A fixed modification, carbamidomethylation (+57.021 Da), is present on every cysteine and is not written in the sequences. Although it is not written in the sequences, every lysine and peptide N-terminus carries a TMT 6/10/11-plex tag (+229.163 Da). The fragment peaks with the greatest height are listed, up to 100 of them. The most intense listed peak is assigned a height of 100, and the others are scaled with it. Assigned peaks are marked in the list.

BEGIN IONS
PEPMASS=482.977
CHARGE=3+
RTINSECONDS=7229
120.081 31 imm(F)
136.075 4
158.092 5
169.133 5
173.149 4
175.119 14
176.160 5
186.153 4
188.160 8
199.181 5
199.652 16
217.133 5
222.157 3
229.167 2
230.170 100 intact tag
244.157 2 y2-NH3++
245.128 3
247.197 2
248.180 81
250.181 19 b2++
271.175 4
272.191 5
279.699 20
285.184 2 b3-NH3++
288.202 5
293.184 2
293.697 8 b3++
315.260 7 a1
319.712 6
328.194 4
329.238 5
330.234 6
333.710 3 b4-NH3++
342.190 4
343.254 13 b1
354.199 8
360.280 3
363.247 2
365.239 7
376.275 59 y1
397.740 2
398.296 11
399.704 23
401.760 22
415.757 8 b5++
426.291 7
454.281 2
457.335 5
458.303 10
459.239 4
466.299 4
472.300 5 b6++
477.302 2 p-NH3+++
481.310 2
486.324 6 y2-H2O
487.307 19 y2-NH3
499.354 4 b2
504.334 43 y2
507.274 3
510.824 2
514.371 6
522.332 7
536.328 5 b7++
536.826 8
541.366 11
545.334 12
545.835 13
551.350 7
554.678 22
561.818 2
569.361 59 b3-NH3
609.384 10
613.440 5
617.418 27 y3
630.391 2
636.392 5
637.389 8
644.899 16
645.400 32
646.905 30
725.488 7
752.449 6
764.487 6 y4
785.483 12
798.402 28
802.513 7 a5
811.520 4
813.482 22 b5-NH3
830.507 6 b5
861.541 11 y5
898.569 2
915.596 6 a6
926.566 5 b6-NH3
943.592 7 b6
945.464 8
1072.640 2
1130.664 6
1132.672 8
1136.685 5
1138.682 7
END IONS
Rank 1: LRSPFLQK
Confidence: very strong
Other possibilities: none found
Calculated mass: 1445.9124 Da
Intensity explained: 44%
Bond coverage: 7 of 7
Observed mass: 1445.909 Da
Order not shown by the fragments: none

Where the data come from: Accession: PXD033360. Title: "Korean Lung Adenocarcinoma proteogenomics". Sample source (organism): Homo sapiens. Experimental condition: material: lung tissue; clinical group: never-smoker lung adenocarcinoma without EGFR or ALK alteration; extract: tryptic peptides, high-pH reversed-phase fraction, global proteome; fraction: 6. Proteins were proteolysed with trypsin. Mass spectrometer Q Exactive, fragmentation HCD.